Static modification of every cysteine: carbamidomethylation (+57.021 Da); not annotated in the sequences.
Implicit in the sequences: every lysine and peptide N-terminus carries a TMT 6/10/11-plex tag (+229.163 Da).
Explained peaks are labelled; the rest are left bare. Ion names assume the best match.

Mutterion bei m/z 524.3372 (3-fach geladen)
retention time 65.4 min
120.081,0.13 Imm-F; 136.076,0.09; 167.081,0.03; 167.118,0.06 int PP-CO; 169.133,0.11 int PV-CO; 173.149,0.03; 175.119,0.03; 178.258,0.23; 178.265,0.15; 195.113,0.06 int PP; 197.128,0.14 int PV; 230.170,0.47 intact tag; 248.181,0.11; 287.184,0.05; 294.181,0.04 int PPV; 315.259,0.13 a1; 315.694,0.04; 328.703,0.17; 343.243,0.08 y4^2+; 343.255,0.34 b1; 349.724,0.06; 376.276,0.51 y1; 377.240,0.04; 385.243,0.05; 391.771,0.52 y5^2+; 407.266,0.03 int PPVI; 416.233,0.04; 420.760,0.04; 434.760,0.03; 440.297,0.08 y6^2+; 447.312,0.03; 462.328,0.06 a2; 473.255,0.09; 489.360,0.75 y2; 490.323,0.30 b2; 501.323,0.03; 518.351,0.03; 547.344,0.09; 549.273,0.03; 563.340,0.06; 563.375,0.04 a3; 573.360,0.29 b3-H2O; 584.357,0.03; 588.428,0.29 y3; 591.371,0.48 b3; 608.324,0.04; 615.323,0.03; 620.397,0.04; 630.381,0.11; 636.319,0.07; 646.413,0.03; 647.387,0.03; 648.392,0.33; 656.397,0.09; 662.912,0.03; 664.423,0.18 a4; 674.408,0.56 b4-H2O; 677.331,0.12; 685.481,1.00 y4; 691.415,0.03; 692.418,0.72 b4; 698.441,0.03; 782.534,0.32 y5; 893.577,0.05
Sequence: LFTTPPPVIK - near certain, 99%
Mass error: -0.1 ppm
Explained intensity: 75%
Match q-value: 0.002
Source protein: Activating signal cointegrator 1 complex subunit 3 (Dhx37, A0A8C2MBM7)
Location: 418-427
Taxon: Cricetulus griseus
Order taken from the database: none

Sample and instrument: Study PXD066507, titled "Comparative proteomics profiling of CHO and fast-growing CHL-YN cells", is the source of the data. The analysed material came from Cricetulus griseus. Conditions of this sample: tmt channels: CHO-K1-IgG cells, CHL-YN-IgG cells, lung tissue (triplicates); fraction: 23. The digesting enzyme was trypsin. Mass spectrometer Orbitrap Fusion Lumos, fragmentation HCD.